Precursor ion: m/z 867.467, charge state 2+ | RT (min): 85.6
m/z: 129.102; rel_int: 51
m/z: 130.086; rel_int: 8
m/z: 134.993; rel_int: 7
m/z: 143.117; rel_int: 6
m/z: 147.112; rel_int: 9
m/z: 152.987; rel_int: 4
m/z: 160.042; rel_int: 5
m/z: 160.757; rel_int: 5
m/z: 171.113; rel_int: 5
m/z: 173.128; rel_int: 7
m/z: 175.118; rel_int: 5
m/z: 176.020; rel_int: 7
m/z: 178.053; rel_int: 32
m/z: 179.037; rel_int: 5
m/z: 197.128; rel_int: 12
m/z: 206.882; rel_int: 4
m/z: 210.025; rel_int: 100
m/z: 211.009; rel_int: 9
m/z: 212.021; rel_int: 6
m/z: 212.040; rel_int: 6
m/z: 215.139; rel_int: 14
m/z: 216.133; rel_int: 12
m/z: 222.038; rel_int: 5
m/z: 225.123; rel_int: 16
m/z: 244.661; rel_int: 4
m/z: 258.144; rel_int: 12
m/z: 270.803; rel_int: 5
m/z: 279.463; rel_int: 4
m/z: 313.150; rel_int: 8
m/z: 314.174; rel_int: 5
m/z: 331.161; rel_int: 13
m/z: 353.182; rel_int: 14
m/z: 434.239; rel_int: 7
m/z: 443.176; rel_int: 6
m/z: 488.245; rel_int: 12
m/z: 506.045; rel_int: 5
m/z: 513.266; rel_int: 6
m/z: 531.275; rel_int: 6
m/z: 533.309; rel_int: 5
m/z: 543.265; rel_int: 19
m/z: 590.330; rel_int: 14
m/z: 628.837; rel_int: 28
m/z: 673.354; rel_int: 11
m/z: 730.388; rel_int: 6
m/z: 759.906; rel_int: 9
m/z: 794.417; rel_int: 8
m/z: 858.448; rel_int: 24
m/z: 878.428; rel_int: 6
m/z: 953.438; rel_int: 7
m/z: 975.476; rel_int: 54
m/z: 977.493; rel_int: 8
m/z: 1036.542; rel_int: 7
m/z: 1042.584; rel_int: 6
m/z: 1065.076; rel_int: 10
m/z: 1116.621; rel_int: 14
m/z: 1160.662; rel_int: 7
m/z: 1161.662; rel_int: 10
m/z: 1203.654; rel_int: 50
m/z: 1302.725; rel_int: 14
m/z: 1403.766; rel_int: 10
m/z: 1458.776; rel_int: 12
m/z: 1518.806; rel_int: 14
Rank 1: SKDTVSEDTIRLIEK (0.99)
Elemental formula: C73H128N20O28 | Theoretical neutral mass: 1732.9207 Da | Share of listed intensity explained: 33% | Bonds covered: 8 of 14 | Protein: Ribosome-recycling factor, mitochondrial (MRRF, Q96E11) | Organism: Homo sapiens | Measured neutral mass: 1732.919 Da | Residues the ladder does not order: S1-K2, E7-L12
Explained peaks:
mz,ion
129.102,y1-H2O
130.086,y1-NH3
147.112,y1
216.133,b2
258.144,y2-H2O
313.150,b3-H2O
331.161,b3
513.266,b5-H2O
531.275,b5
673.354,b12 2+
759.906,y13 2+
794.417,b14 2+
1116.621,y9
1203.654,y10
1302.725,y11
1403.766,y12
1458.776,b13
1518.806,y13

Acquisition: The study covers Homo sapiens and Mus musculus. Protease for the digest: trypsin. Instrument | Q Exactive.